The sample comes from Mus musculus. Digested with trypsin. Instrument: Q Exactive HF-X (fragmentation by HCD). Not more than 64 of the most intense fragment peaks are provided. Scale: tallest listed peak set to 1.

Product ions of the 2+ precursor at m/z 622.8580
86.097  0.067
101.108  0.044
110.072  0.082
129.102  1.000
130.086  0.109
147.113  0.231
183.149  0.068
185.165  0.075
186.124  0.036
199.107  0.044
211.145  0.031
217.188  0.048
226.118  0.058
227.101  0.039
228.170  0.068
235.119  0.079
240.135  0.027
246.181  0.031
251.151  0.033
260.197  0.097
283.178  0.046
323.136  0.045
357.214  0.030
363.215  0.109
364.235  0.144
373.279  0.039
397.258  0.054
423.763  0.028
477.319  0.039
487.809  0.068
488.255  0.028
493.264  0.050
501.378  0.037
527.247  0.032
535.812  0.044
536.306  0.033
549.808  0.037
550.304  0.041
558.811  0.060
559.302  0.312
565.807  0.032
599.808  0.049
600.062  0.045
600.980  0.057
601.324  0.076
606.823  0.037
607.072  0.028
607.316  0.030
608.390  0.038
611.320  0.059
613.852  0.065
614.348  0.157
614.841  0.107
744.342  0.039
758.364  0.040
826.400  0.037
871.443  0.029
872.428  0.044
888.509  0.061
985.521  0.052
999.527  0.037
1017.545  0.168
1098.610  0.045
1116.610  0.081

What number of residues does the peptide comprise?
Peptide length = 10 residues.

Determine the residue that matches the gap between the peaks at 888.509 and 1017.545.
Observed difference: 129.036. Matching residue: glutamate (E). Residue mass: 129.043.

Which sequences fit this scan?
{"KVEEEEKLLK": 0.99}

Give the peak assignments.
129.102 (y1-H2O+), 147.113 (y1+), 1017.545 (y8+), 614.348 (parent-NH3++), 130.086 (y1-NH3+), 260.197 (y2+), 1116.610 (y9+), 228.170 (b2+), 86.097 (imm. L/I), 613.852 (parent-H2O++), 888.509 (y7+), 558.811 (y9++), 985.521 (b8+), 493.264 (b8++), 1098.610 (b9+), 872.428 (b7+), 101.108 (a1+), 550.304 (y9-NH3++), 744.342 (b6+), 373.279 (y3+), 549.808 (b9++), 501.378 (y4+), 999.527 (y8-H2O+), 211.145 (b2-NH3+), 357.214 (b3+)

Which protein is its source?
GRB10-interacting GYF protein 2 (Gigyf2, Q6Y7W8), residues 1120 to 1129.

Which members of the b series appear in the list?
b2, b3, b6, b7, b8 and b9.